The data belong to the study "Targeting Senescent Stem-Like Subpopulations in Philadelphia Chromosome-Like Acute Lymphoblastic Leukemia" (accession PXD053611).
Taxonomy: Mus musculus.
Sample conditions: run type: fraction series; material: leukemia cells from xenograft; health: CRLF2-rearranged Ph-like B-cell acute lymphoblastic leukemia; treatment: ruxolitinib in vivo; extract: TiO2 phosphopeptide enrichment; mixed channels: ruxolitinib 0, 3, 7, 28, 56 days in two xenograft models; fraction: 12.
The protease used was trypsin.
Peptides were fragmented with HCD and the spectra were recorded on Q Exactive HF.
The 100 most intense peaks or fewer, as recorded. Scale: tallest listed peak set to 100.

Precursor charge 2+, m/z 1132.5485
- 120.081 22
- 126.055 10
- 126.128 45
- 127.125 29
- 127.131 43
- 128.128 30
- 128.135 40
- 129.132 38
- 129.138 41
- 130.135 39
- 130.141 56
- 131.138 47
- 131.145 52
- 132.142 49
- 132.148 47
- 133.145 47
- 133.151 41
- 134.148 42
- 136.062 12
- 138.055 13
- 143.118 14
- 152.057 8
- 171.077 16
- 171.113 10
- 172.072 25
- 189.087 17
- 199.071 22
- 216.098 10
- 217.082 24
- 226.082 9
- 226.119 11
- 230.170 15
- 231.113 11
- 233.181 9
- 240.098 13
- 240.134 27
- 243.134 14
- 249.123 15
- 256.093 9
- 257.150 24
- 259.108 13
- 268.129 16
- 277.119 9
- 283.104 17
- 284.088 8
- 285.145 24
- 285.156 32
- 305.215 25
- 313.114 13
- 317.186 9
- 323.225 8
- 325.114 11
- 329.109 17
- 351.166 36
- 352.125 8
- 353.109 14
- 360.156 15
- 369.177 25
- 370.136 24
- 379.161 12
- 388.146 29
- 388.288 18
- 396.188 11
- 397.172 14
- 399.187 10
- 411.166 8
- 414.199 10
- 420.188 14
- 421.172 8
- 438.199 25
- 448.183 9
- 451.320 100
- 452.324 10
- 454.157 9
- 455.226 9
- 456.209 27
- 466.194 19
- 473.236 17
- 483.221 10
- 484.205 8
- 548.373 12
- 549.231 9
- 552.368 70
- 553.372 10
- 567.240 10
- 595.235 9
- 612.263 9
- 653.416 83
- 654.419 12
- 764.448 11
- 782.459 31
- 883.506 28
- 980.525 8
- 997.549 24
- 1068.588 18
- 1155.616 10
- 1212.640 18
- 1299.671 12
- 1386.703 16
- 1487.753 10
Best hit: SENGLEFTSSGSANTETTK(+304.21) (99%)
Modified residues: a TMTpro tag on K19 | Molecular formula: C87[13C]7H151N23[15N]2O39 | Mass error: +2.1 ppm | Share of listed intensity explained: 71% | Protein match: Non-selective voltage-gated ion channel VDAC1 (Vdac1, Q60932) | Residues: 48-66 | Organism: Mus musculus | Observed mass: 2263.082 Da
Assigned peaks: 120.081 -> immonium F | 126.128 -> tag reporter | 127.125 -> tag reporter | 127.131 -> tag reporter | 128.128 -> tag reporter | 128.135 -> tag reporter | 129.132 -> tag reporter | 129.138 -> tag reporter | 130.135 -> tag reporter | 130.141 -> tag reporter | 131.138 -> tag reporter | 131.145 -> tag reporter | 132.142 -> tag reporter | 132.148 -> tag reporter | 133.145 -> tag reporter | 133.151 -> tag reporter | 134.148 -> tag reporter | 143.118 -> internal GL-CO | 171.113 -> internal GL | 172.072 -> internal NG | 189.087 -> a2 | 199.071 -> b2-H2O | 216.098 -> internal NT | 217.082 -> b2 | 231.113 -> internal FT-H2O | 243.134 -> internal LE | 249.123 -> internal FT | 259.108 -> internal EF-H2O | 277.119 -> internal EF | 285.156 -> internal NGL | 305.215 -> intact tag | 313.114 -> b3-H2O | 370.136 -> b4-H2O | 388.146 -> b4 | 414.199 -> internal ENGL | 451.320 -> y1 | 452.324 -> y1 isotope | 483.221 -> b5-H2O | 484.205 -> b5-NH3 | 552.368 -> y2 | 553.372 -> y2 isotope | 612.263 -> b6-H2O | 653.416 -> y3 | 654.419 -> y3 isotope | 764.448 -> y4-H2O | 782.459 -> y4 | 883.506 -> y5 | 980.525 -> y6-NH3 | 997.549 -> y6 | 1068.588 -> y7 | 1155.616 -> y8 | 1212.640 -> y9 | 1299.671 -> y10 | 1386.703 -> y11 | 1487.753 -> y12